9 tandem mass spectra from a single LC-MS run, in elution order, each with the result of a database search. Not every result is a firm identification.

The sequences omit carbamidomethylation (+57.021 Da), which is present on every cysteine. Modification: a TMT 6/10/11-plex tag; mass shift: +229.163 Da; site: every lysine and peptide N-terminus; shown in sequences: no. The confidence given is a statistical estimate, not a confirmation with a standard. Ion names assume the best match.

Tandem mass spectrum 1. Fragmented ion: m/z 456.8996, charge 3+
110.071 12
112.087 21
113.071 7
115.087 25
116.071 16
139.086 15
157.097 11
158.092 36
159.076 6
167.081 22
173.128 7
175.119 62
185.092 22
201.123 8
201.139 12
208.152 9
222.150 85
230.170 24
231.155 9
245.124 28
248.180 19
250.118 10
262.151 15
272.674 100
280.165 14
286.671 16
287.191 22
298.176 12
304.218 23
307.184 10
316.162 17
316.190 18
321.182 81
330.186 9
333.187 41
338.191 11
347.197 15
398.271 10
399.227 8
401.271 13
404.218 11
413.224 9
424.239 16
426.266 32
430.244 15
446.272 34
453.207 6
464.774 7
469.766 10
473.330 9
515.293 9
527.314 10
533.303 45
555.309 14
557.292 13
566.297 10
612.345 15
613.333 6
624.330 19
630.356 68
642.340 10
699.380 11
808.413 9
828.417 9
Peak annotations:
immonium R-NH3	112.087
internal PS-CO	157.097
y1-NH3	158.092
internal AS	159.076
internal PS-H2O	167.081
internal SL-CO	173.128
y1	175.119
internal PS	185.092
internal SL	201.123
b2^2+	222.150
tag ion	230.170
y2-NH3	245.124
y2	262.151
internal PSL-H2O	280.165
b3^2+	286.671
b1	287.191
internal PSL	298.176
y3-NH3	316.162
b4-H3PO4^2+	321.182
y3	333.187
b6-H3PO4^2+	413.224
parent-H3PO4^3+	424.239
b2-NH3	426.266
y4	446.272
b6-H2O^2+	453.207
b7-H3PO4^2+	469.766
y5-H2O	515.293
y5	533.303
b3-NH3	555.309
y6-H2O	612.345
y6-NH3	613.333
y6	630.356
y7-H3PO4	699.380
y8-H3PO4	828.417
Hits:
1) GRES[+79.9663]PSLASR, 0.99

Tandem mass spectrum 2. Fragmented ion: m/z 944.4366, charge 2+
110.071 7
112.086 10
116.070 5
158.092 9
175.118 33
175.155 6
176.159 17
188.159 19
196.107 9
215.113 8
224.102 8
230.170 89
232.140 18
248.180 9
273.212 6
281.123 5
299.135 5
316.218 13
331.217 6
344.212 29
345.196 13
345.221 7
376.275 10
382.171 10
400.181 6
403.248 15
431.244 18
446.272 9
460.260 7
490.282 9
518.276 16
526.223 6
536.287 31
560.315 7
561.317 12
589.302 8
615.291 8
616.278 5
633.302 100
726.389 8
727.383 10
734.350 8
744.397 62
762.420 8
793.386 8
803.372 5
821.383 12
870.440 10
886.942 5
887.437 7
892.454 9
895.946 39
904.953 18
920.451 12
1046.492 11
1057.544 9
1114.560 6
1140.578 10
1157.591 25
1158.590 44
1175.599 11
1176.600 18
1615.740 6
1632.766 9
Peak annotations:
immonium R-NH3	112.086
y1-NH3	158.092
y1	175.118
y2-NH3	215.113
tag ion	230.170
y2	232.140
internal PSN-H2O	281.123
internal PSN	299.135
a1	316.218
b1	344.212
y3	345.221
internal PSNT	400.181
a2	403.248
b2	431.244
y4	446.272
y5	560.315
b4-H3PO4	615.291
y7-H2O	726.389
y7	744.397
b6-H3PO4	803.372
y9-H2O	870.440
b9-H3PO4	1046.492
y12-H2O	1157.591
y12	1175.599
Hits:
1) NSS[+79.9663]N[+0.9840]TSVGSPSNTIGR, 0.75
2) NSSNTSVGS[+79.9663]PSNTIGR isolated at M+1, 0.10

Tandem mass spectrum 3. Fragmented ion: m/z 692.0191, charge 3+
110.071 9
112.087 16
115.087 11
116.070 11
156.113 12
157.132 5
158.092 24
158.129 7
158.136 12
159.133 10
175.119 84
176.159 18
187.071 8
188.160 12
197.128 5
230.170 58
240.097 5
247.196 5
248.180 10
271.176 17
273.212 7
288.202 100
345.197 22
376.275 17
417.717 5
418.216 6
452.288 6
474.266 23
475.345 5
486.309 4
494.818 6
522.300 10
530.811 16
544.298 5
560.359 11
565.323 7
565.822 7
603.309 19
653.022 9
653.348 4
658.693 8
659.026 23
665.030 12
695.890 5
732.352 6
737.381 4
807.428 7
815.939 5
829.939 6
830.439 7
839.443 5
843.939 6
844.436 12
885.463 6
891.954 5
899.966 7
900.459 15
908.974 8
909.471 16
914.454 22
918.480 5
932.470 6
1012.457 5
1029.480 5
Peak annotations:
immonium R-NH3	112.087
y1-NH3	158.092
y1	175.119
internal EG	187.071
tag ion	230.170
y2-NH3	271.176
y2	288.202
b1	345.197
y4	474.266
b5-NH3^2+	522.300
b5^2+	530.811
b6-H3PO4^2+	565.323
b6-H3PO4^2+ 13C	565.822
y5	603.309
parent-H3PO4^3+	658.693
parent-H3PO4^3+ 13C	659.026
y6	732.352
b11-H3PO4^2+	843.939
b11-H3PO4^2+ 13C	844.436
y8-H3PO4	914.454
y9-H3PO4	1029.480
Hits:
1) DSKRDS[+79.9663]LEEGELR isolated at M+2, 0.98

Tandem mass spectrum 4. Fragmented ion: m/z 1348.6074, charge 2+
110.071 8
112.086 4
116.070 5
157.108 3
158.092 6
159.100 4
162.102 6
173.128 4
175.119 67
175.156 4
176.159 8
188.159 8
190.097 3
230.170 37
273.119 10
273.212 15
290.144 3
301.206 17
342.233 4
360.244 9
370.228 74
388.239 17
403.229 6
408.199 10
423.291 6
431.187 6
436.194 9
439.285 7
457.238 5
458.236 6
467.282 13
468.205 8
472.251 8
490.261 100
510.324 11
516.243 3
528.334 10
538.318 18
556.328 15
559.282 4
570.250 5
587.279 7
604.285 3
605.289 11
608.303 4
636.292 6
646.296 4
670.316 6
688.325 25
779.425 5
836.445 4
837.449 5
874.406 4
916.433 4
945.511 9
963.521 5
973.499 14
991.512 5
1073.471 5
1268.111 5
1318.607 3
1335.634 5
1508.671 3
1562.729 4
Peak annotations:
immonium H	110.071
immonium R-NH3	112.086
y1-H2O	157.108
y1-NH3	158.092
y1	175.119
tag ion	230.170
y2-NH3	273.119
a1	273.212
y2	290.144
b1	301.206
b2-H3PO4	370.228
y3	403.229
internal PGSGH	436.194
b3-H3PO4	467.282
b2	468.205
y4-H2O	472.251
y4	490.261
b4-H3PO4	538.318
y5-NH3	587.279
a4	608.303
b4	636.292
b7-H3PO4	779.425
b8-H3PO4	836.445
b8-H3PO4 13C	837.449
b9-H3PO4	973.499
b14	1508.671
Hits:
1) AS[+79.9663]PAPGSGHPEGPGAHLDM[+15.9949]NSLDR isolated at M+1, 0.65
2) ASPAPGS[+79.9663]GHPEGPGAHLDM[+15.9949]N[+0.9840]SLDR, 0.35

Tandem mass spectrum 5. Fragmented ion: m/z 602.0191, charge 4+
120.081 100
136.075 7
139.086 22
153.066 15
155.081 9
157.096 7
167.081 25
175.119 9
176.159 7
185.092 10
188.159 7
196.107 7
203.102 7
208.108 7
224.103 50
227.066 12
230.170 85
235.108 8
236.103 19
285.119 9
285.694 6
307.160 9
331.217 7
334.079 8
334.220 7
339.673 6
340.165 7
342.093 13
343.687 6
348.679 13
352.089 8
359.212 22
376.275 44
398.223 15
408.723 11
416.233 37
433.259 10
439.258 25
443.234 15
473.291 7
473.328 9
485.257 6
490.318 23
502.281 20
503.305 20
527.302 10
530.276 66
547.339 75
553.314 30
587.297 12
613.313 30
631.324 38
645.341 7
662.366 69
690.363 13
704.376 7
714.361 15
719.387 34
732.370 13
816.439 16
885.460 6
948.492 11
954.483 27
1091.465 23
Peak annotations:
immonium F	120.081
internal PG	155.081
internal SP-CO	157.096
internal SP-H2O	167.081
internal SP	185.092
internal TT	203.102
tag ion	230.170
a1	331.217
internal PS[+79.9663]S-H2O	334.079
internal PS[+79.9663]S	352.089
b1	359.212
y1	376.275
b2-H2O	398.223
y6^2+	408.723
b2	416.233
y7-H2O^2+	443.234
y2-NH3	473.291
y2	490.318
a3	502.281
b3	530.276
y3	547.339
b4-H2O	613.313
b4	631.324
y4-NH3	645.341
y4	662.366
a5	704.376
b5-H2O	714.361
y5	719.387
b5	732.370
y6	816.439
y7-H2O	885.460
b8	1091.465
Hits:
1) EGNTTEDDFPS[+79.9663]SPGN[+0.9840]GNK, 0.90

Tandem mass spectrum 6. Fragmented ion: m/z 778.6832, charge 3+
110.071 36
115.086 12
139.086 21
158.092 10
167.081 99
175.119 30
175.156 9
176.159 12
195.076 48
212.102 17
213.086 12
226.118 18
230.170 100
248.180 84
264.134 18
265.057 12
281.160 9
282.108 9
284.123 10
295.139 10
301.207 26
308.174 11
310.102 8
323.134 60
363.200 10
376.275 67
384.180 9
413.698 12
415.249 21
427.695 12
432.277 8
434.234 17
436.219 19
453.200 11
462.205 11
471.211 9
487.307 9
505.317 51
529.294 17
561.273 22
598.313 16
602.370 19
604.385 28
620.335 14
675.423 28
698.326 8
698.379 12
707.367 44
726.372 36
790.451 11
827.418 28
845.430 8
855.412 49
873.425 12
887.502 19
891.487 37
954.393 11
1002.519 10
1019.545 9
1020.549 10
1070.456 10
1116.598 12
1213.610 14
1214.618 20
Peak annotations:
y1-NH3	158.092
y1	175.119
tag ion	230.170
b1	301.207
y3	363.200
b2	415.249
y4	434.234
b3	529.294
b4-H3PO4	598.313
y6	620.335
y7	707.367
b5-H3PO4	726.372
b6-H3PO4	855.412
y9	891.487
y10-NH3	1002.519
y10	1019.545
y10 13C	1020.549
y11	1116.598
Hits:
1) ANNS[+79.9663]QEPS[+79.9663]PQLASSVASTR isolated at M+1, 0.99

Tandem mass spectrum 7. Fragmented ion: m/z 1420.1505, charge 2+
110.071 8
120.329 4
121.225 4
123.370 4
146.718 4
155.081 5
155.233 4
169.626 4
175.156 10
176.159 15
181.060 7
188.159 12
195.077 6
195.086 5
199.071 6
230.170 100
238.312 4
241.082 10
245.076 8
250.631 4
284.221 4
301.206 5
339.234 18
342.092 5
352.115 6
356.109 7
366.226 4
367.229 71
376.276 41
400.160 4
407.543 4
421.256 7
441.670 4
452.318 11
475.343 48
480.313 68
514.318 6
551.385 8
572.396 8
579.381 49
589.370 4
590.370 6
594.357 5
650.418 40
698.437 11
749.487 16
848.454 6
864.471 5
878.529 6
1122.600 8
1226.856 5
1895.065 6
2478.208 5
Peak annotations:
immonium H	110.071
tag ion	230.170
internal ED	245.076
a1	339.234
b1	367.229
y1	376.276
a2	452.318
y2	475.343
b2	480.313
a3	551.385
b3	579.381
y3	590.370
b4	650.418
b5	749.487
y5	848.454
b6	878.529
b8	1122.600
Hits:
1) HLVAVEEDAES[+79.9663]EDEEEEDVK, 0.99

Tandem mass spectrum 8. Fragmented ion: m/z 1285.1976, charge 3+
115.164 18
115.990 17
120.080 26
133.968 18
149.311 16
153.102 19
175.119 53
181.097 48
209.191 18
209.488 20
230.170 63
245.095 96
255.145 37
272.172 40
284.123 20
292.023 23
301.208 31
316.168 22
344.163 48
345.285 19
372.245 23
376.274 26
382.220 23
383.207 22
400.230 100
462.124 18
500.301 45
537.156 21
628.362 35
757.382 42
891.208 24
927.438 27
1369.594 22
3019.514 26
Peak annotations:
immonium F	120.080
y1	175.119
tag ion	230.170
internal PM[+15.9949]	245.095
y2-NH3	255.145
y2	272.172
b1	301.208
internal PM[+15.9949]V	344.163
b2	372.245
y3-H2O	382.220
y3-NH3	383.207
y3	400.230
b3	500.301
b4	628.362
y6	757.382
b7-H3PO4	927.438
Hits:
1) AAQQDS[+79.9663]DS[+79.9663]DGEALGGNPM[+15.9949]VAGFQDDVDLEDQPR isolated at M+1, 0.75
2) AAQQDS[+79.9663]DS[+79.9663]DGEALGGN[+0.9840]PM[+15.9949]VAGFQDDVDLEDQPR, 0.10
Deamidation and a 13C precursor both add about 1 Da.

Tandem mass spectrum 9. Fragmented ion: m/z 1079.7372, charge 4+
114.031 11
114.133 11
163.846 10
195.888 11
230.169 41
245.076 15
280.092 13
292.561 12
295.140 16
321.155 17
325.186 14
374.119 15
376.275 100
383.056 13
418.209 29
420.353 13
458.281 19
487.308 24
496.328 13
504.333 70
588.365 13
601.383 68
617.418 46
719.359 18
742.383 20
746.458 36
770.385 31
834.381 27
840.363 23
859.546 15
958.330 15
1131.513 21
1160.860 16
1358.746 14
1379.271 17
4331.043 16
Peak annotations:
tag ion	230.169
internal DE	245.076
internal PQV	325.186
internal DEE	374.119
y1	376.275
b2	458.281
y2-NH3	487.308
y2	504.333
y3	617.418
b4	719.359
y4	746.458
b5-CH4SO	770.385
b5	834.381
y5	859.546
b8-H3PO4	1131.513
Hits:
1) VENM[+15.9949]DIS[+79.9663]DEEEGGAPPPGS[+79.9663]PQVLEEDEAELELQK isolated at M+1, 0.85

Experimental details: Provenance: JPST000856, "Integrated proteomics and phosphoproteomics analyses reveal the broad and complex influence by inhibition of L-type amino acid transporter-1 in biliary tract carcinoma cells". The sample derives from Homo sapiens. The sample: strain: KKU-100; material: biliary tract cancer cells; extract: IMAC phosphopeptide enrichment. Enzymatic digestion was performed using trypsin. Spectra were acquired on Q Exactive.